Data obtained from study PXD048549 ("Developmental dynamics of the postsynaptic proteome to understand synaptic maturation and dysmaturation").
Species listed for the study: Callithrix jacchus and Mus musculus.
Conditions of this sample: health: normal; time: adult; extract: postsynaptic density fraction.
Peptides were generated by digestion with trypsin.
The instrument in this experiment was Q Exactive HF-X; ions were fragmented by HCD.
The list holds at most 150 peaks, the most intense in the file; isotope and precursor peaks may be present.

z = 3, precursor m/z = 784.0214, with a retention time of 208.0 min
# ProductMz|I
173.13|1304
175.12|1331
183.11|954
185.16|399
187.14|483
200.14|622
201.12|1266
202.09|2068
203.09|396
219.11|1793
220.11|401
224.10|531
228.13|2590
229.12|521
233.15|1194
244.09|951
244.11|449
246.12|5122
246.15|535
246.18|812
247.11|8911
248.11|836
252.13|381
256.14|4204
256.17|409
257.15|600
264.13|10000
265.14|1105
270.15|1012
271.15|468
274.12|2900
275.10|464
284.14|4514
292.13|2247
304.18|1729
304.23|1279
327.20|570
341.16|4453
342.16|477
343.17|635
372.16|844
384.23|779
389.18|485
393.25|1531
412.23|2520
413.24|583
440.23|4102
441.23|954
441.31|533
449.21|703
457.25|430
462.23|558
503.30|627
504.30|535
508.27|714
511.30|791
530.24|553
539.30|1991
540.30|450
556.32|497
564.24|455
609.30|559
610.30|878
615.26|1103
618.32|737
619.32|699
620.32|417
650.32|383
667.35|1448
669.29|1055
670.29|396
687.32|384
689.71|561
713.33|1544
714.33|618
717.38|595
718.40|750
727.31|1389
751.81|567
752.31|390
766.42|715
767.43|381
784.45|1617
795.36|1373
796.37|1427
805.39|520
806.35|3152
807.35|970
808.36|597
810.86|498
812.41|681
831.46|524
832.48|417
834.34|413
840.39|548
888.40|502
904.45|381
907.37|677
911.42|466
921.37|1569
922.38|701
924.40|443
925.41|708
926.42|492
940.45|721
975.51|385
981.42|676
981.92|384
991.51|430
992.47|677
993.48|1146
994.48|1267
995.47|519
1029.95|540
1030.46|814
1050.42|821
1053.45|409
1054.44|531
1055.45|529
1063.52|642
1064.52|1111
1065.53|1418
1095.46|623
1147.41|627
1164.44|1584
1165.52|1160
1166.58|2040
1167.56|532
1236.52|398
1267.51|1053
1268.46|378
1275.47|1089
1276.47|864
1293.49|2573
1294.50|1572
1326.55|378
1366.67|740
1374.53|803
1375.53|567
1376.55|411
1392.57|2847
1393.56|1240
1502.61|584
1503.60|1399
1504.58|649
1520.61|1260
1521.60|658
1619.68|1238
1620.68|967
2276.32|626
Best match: QYPWGVVQVENEN(+0.98)HC(+58.01)DFVK
Reliability: 0.99
Not ruled out: -
Chemical formula: C105H148N26O34S
Precursor mass error: +2.2 ppm
Explained intensity: 45%
Cleavages seen: 15 of 18
Observed mass: 2349.042 Da
Order not fixed by the main ion series: Q1-Y2, G5-V6, V18-K19
Peak labels: 246.12 y4-17(2+), 246.18 y2, 264.13 a2, 265.14 a2 M+1, 274.12 b2-18, 275.10 b2-17, 292.13 b2, 327.20 internal VVQ, 341.16 internal PWG, 342.16 internal PWG M+1, 343.17 internal WGV, 372.16 b3-17, 384.23 internal GVVQ, 389.18 b3, 393.25 y3, 440.23 internal PWGV, 441.23 internal PWGV M+1, 508.27 y4, 539.30 internal PWGVV, 540.30 internal PWGVV M+1, 615.26 b5-17, 667.35 internal PWGVVQ, 669.29 y5, 670.29 y5 M+1, 713.33 b6-18, 751.81 y12-18(2+), 752.31 y12-18(2+) M+1, 806.35 y6, 807.35 y6 M+1, 808.36 y6 M+2, 812.41 b7-18, 888.40 y15(2+), 921.37 y7, 940.45 b8-18, 981.42 y16(2+), 981.92 y16(2+) M+1, 1029.95 y17(2+), 1030.46 y17(2+) M+1, 1050.42 y8, 1147.41 y9-17, 1164.44 y9, 1275.47 y10-18, 1276.47 y10-18 M+1, 1293.49 y10, 1294.50 y10 M+1, 1392.57 y11, 1502.61 y12-18, 1503.60 y12-17, 1520.61 y12, 1619.68 y13, 1620.68 y13 M+1